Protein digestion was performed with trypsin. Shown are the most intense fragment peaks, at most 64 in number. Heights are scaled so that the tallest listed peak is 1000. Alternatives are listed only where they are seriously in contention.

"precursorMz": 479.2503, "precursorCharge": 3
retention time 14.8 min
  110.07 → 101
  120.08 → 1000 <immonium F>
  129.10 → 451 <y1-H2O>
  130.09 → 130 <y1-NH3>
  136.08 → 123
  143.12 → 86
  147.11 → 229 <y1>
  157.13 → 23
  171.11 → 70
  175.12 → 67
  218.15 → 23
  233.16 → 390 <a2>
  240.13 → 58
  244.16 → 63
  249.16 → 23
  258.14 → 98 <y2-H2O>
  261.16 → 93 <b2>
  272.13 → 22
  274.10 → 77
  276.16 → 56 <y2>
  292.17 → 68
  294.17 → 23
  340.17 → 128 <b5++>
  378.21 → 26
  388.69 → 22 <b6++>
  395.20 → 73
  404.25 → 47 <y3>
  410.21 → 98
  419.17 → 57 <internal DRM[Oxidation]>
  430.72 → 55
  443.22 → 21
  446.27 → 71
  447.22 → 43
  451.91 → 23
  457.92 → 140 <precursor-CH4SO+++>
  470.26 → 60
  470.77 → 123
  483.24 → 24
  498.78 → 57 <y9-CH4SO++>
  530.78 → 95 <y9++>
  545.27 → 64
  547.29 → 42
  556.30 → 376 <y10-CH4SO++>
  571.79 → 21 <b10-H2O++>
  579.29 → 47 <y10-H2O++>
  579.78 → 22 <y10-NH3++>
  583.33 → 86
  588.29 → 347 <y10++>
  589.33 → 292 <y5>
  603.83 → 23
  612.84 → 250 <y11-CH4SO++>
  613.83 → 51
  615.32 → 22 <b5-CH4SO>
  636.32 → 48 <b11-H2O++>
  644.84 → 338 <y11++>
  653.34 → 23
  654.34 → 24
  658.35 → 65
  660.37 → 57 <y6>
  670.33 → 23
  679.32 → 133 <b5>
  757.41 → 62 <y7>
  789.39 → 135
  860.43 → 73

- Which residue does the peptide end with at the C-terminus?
  K = lysine.

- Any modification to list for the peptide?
  Yes, oxidation on M5.

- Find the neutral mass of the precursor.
  In daltons, 1434.729, from (m/z − 1.00728) × 3.

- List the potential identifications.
  FLDRM[Oxidation]PAGQKEK (prob. 99%)